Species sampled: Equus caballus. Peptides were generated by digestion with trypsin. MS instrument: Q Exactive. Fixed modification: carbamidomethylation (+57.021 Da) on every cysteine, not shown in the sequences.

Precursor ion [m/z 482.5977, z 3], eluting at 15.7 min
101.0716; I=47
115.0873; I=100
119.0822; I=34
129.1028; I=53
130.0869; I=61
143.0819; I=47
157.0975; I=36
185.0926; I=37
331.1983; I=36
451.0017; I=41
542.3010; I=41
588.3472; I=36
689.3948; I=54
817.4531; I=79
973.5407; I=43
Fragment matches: 115.0873 = a2, 817.4531 = y7, 130.0869 = y1-NH3, 689.3948 = y6, 129.1028 = y1-H2O, 143.0819 = b2, 101.0716 = Q immonium, 973.5407 = y9, 542.3010 = y10-H2O²⁺, 185.0926 = int PS, 157.0975 = y3-H2O²⁺, 588.3472 = y5, 331.1983 = y3
Leading candidate: AATTQGVQTTRPSK, strong
PTMs: none
Precursor mass error: +5.4 ppm
Matched intensity: 90%
Cleavages seen: 6 of 13
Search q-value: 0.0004
Precursor neutral mass: 1444.771 Da
Termini: one end was not made by the enzyme
Stretches of unproven order: T3-Q5, G6-V7, T10-R11, P12-K14